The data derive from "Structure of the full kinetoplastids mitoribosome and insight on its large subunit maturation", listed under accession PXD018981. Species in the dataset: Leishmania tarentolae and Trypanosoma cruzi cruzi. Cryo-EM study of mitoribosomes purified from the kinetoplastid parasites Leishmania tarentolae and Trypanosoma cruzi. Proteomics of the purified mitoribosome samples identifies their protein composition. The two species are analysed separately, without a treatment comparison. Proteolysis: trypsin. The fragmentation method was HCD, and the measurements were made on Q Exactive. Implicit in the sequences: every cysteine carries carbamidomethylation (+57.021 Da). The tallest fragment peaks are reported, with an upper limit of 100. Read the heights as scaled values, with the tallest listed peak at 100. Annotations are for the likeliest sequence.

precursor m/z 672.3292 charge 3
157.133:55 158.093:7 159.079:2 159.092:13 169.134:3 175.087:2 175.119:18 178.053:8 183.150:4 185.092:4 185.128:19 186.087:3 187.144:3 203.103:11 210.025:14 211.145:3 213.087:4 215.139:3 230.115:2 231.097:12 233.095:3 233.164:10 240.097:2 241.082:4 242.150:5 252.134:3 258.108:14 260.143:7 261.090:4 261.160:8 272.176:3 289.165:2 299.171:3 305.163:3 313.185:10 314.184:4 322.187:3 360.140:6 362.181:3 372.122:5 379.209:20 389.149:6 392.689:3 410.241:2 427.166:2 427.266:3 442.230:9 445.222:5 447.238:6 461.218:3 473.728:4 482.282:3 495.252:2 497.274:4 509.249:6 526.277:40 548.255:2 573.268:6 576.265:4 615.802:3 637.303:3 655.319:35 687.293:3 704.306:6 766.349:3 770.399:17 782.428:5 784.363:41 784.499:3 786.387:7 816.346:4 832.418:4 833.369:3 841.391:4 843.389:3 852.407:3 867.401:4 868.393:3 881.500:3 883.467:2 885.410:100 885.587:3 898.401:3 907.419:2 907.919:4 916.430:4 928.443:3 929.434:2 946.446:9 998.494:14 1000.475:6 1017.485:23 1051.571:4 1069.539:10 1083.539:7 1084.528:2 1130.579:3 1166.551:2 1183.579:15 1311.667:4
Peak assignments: y7 = 885.410, a2 = 157.133, y6 = 784.363, y4 = 526.277, y5 = 655.319, b9 = 1017.485, y3 = 379.209, b2 = 185.128, y1 = 175.119, y10 = 1183.579, y8 = 998.494, int QE = 258.108, int TE = 231.097, int TE-CO = 203.103, y9 = 1069.539, b3 = 313.185, b8 = 946.446, b4 = 442.230, int MK = 260.143, y1-NH3 = 158.093, b5 = 573.268, b6 = 704.306, int QEM = 389.149, b9²⁺ = 509.249, int TEE = 360.140, int MKNA = 445.222, int LQ = 242.150, int EM = 261.090, int KNA = 314.184, y7-H2O = 867.401, b8²⁺ = 473.728, y11 = 1311.667, y15-NH3²⁺ iso1 = 907.919, int TE-H2O = 213.087, y6-H2O = 766.349, int IT = 215.139, int NAI = 299.171, int EM-CO = 233.095, y2 = 322.187, int IT-CO = 187.144, y6²⁺ = 392.689, y3-NH3 = 362.181, b8-H2O = 928.443, int KNAI = 427.266, y2-NH3 = 305.163, y5-H2O = 637.303, y14-NH3²⁺ = 843.389, b10 = 1130.579, int NA = 186.087, y7-NH3 = 868.393, y15-NH3²⁺ = 907.419, y10-NH3 = 1166.551, int QE-CO = 230.115, int QE-H2O = 240.097
Likeliest peptide: ALQEMMKNAITEEFGFR
Assignment confidence: 99%
Not ruled out: nothing close
Modifications: none; Molecular formula: C88H139N23O27S2; Theoretical neutral mass: 2013.9652 Da; Mass error: +0.3 ppm; Share of listed intensity explained: 74%; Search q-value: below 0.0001; Measured neutral mass: 2013.966 Da; Residues whose order the peaks leave open: A1-L2